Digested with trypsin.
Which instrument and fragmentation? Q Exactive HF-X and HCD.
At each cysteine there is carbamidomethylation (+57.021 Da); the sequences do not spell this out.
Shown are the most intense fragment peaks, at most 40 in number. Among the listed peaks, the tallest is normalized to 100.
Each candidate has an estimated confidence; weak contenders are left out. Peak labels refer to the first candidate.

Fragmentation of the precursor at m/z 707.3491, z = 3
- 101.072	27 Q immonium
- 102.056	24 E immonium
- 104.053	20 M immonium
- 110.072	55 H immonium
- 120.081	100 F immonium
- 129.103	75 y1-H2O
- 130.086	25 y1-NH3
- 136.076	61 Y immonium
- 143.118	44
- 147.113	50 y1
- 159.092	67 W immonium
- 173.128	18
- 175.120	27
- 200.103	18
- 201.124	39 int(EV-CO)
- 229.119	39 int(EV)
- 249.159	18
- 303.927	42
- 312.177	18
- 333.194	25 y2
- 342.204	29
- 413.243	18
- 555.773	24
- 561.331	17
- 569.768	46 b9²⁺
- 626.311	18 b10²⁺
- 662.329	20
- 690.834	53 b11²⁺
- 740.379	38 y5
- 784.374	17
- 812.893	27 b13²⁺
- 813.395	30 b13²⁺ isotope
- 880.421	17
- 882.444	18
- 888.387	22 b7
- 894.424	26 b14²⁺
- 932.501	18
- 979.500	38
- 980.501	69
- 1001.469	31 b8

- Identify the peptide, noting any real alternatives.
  {"MDEVRQELHLEPFYWK": "99%"}

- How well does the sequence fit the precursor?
  We calculate m/z 707.3472, so the error is +2.7 ppm.

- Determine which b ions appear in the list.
  b7, b8, b9, b10, b11, b13 and b14.